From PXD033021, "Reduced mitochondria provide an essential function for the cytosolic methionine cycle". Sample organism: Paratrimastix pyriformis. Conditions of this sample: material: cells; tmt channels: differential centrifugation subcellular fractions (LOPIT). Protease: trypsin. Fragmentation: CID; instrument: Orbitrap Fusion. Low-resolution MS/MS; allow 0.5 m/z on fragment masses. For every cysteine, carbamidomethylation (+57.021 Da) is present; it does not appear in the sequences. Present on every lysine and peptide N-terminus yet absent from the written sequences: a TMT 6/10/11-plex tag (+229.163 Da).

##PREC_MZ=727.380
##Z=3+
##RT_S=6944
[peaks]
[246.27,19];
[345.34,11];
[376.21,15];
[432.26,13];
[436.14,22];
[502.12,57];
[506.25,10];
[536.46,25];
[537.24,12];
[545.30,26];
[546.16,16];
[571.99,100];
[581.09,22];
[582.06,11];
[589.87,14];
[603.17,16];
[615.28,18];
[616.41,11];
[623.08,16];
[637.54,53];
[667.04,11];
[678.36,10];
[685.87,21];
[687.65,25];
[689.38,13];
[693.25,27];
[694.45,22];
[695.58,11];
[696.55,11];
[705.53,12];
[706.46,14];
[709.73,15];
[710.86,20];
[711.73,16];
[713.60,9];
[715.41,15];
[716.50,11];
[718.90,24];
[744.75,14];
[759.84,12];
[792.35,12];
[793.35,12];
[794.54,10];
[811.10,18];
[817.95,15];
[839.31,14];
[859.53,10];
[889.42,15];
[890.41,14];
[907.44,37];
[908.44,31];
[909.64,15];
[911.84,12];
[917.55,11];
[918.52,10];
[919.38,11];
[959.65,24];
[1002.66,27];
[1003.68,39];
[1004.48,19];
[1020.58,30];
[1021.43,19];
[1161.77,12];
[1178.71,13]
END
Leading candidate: EMIQTGISAIDVM(ox)NSVAR [high]
PTMs: oxidation on M13
Molecular formula: C88[13C]4H159N24[15N]O31S2
Cleavages seen: 11 of 17
Organism: Paratrimastix pyriformis
Observed mass: 2179.118 Da
Peak identities: y2 (246.27); y3 (345.34); y4 (432.26); y6 (693.25); y7 (792.35); y8 (907.44); y9 (1020.58); y11 (1178.71); y11²⁺ (589.87); y17²⁺ (911.84); b7 (1002.66); b10²⁺ (637.54); b12²⁺ (744.75); b13²⁺ (817.95); b17²⁺ (1003.68); b9-H2O²⁺ (571.99); b7²⁺ or y9-H2O²⁺ (502.12); b9²⁺ or y11-H2O²⁺ (581.09); b6 or y8-H2O (889.42); y9 isotope (1021.43)